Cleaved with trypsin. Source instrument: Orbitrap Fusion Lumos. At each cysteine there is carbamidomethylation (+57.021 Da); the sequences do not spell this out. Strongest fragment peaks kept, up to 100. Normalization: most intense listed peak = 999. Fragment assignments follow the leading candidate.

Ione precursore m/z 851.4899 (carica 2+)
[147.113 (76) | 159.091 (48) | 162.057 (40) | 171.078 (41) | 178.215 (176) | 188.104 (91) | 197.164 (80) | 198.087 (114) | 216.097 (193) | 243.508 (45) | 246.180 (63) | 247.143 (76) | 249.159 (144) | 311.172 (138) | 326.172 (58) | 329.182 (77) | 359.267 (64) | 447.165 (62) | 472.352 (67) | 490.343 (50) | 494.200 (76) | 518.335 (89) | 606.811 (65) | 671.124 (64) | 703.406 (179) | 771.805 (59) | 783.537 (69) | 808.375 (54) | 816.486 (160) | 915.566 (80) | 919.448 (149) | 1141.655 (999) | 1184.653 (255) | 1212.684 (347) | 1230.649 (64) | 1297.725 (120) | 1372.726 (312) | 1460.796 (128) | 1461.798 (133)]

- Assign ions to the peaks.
  y11 = 1184.65; b8 = 919.45; y13 isotope = 1461.80; y13 = 1460.80; y12 = 1297.73; b4 = 518.34; y1 = 147.11; y7 = 783.54; y4 = 472.35; b11-H2O^2+ = 606.81; y3 = 359.27; b11 = 1230.65; y2 = 246.18; a4 = 490.34

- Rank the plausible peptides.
  * KIYIGDDNPLTLIVK [very high, 99%]
Likely interfering peptide: NTLCAPEVISLINTR [z=2] - b2 = 216.10; b3 = 329.18; y6 = 703.41; y8 = 915.57; y10 = 1141.66; y12 = 1372.73